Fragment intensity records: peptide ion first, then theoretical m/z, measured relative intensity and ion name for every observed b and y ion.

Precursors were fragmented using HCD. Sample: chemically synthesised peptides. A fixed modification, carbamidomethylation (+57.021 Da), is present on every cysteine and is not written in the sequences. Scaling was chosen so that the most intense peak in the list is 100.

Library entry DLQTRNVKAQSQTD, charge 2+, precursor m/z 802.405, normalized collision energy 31
229.12 | 43 <b2>
357.18 | 69 <b3>
458.22 | 41 <b4>
573.80 | 37 <y10^2>
624.32 | 96 <y11^2>
688.35 | 82 <y12^2>
735.89 | 12 <b13^2>
744.89 | 80 <y13^2>
1146.59 | 80 <y10>
1247.63 | 100 <y11>
1375.69 | 16 <y12>

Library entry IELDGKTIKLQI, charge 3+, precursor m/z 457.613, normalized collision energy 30
132.10 | 13 <y1>
243.13 | 100 <b2>
260.16 | 21 <y2>
356.22 | 8 <b3>
373.24 | 8 <y3>
450.80 | 30 <y8^2>
471.24 | 5 <b4>
499.80 | 14 <b9^2>
501.34 | 23 <y4>
508.31 | 42 <y9^2>
556.34 | 16 <b10^2>
564.85 | 69 <y10^2>
614.42 | 17 <y5>
620.37 | 39 <b11^2>
629.37 | 87 <y11^2>
656.36 | 1 <b6>
715.47 | 27 <y6>
757.41 | 5 <b7>
843.57 | 3 <y7>
900.59 | 6 <y8>
998.59 | 9 <b9>
1015.61 | 8 <y9>

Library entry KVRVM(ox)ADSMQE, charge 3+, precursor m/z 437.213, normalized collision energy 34
148.06 | 100 <y1>
228.17 | 2 <b2>
276.12 | 4 <y2>
315.69 | 2 <b5^2>
351.21 | 6 <b6^2>
384.27 | 2 <b3>
408.72 | 24 <b7^2>
452.24 | 61 <b8^2>
517.76 | 12 <b9^2>
581.79 | 2 <b10^2>
630.38 | 3 <b5>
701.41 | 2 <b6>
816.44 | 6 <b7>
903.47 | 14 <b8>
1034.51 | 3 <b9>

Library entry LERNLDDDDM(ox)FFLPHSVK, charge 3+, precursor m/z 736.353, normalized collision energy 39
147.11 | 37 <y1>
243.13 | 9 <b2>
246.18 | 9 <y2>
284.17 | 4 <y5^2>
333.21 | 39 <y3>
399.24 | 9 <b3>
428.71 | 4 <b7^2>
470.27 | 26 <y4>
486.23 | 6 <b8^2>
513.28 | 15 <b4>
543.74 | 9 <b9^2>
567.32 | 100 <y5>
617.26 | 5 <b10^2>
626.36 | 11 <b5>
680.41 | 17 <y6>
741.39 | 40 <b6>
827.48 | 14 <y7>
856.42 | 25 <b7>
971.44 | 29 <b8>
974.55 | 12 <y8>
1086.47 | 74 <b9>
1233.51 | 7 <b10>
1380.57 | 3 <b11>